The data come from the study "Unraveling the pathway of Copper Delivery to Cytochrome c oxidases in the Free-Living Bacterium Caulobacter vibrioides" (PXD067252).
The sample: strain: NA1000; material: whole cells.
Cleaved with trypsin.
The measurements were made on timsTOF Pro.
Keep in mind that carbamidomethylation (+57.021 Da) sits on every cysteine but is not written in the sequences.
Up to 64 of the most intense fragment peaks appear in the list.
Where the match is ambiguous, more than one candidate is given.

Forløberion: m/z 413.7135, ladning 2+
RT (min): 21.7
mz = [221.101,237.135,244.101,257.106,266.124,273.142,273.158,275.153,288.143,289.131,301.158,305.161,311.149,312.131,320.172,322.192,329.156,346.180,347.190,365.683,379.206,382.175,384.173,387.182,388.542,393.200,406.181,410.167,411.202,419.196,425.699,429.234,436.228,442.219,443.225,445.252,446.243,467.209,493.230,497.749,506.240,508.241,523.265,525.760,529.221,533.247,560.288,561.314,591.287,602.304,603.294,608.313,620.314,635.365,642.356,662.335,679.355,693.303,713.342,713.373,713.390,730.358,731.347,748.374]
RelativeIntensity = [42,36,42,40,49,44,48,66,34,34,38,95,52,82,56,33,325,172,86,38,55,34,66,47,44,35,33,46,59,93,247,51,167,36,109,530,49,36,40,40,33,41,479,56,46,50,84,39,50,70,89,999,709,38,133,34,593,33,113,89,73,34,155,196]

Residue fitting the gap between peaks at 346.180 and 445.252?
Taking the difference yields 99.072, in agreement with valine (V), residue mass 99.068.

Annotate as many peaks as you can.
346.180 [y3] | 445.252 [y4] | 608.313 [y5] | 679.355 [y6] | 382.175 [b3] | 329.156 [y3-NH3] | 591.287 [y5-NH3] | 662.335 [y6-NH3]

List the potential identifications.
FAYVNGR, 95%

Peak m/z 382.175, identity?
Ion b3 is the peak at m/z 382.175: the first 3 residues (FAY), charge 1+.